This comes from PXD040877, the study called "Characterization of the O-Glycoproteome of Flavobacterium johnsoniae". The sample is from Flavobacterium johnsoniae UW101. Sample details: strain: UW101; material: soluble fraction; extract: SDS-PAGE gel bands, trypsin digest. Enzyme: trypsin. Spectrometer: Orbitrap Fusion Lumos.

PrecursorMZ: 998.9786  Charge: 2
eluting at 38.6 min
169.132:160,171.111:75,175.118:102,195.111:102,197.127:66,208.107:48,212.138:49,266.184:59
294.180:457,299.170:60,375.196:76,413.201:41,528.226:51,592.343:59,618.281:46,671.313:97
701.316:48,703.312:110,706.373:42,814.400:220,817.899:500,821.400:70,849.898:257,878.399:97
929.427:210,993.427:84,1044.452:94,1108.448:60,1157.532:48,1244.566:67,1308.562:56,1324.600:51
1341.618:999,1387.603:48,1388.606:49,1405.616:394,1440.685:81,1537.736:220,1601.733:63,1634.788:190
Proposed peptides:
  GLQPPVPSLDDIM(ox)NEAER, probability 99%
Elemental formula: C84H137N23O31S; Theoretical neutral mass: 1995.9572 Da; Share of listed intensity explained: 88%; Bonds covered: 11 of 17; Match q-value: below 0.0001; Protein match: Luciferase-like monooxygenase (Fjoh_1983, A5FIF4); Position in protein: 255-272; Observed mass: 1995.943 Da; Order not fixed by the main ion series: G1-L2, P5-V6, S8-L9, I12-M13, N14-E15, A16-E17
Annotated peaks:
mz,ion
171.111,b_2
175.118,y_1
294.180,internal PPV
299.170,b_3
375.196,y_3
413.201,internal PSLD
528.226,internal PSLDD
592.343,b_6
618.281,y_5
671.313,y_12-CH4SO++
701.316,y_6-CH4SO
703.312,y_12++
814.400,y_7-CH4SO
817.899,y_15-CH4SO++
849.898,y_15++
878.399,y_7
929.427,y_8-CH4SO
993.427,y_8
1044.452,y_9-CH4SO
1108.448,y_9
1157.532,y_10-CH4SO
1244.566,y_11-CH4SO
1308.562,y_11
1341.618,y_12-CH4SO
1387.603,y_12-H2O
1388.606,y_12-H2O M+1
1405.616,y_12
1440.685,y_13-CH4SO
1537.736,y_14-CH4SO
1601.733,y_14
1634.788,y_15-CH4SO